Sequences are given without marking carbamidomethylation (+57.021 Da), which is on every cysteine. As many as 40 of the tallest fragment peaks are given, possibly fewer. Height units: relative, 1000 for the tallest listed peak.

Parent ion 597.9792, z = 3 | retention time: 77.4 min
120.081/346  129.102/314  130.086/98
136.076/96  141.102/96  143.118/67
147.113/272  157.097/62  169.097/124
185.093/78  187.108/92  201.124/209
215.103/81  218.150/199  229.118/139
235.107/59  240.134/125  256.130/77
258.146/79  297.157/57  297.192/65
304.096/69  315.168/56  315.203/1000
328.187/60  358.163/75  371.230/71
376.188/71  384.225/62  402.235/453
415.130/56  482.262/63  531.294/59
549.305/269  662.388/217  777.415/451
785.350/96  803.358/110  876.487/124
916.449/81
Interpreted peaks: Imm-F at 120.081, y1-H2O at 129.102, y1-NH3 at 130.086, int PA-CO at 141.102, y1 at 147.113, int SP-CO at 157.097, int PA at 169.097, int SP at 185.093, int VD-CO at 187.108, y2-NH3 at 201.124, int VD at 215.103, y2 at 218.150, int DL at 229.118, int FS at 235.107, b2-H2O at 240.134, int SPA at 256.130, b2 at 258.146, y3-H2O at 297.192, int DMG at 304.096, y3 at 315.203, int LVD at 328.187, int LED at 358.163, b3 at 371.230, int DLF at 376.188, y4-H2O at 384.225, y4 at 402.235, b4-H2O at 482.262, y5-H2O at 531.294, y5 at 549.305, y6 at 662.388, y7 at 777.415, b7-H2O at 785.350, b7 at 803.358, y8 at 876.487, b8 at 916.449
What it could be:
* EKLEDMGLVDLFSPAK (almost certain)
Mods: none; Calculated monoisotopic mass: 1790.9124 Da; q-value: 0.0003

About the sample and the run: Protease for the digest: trypsin. The instrument in this experiment was Q Exactive; ions were fragmented by HCD.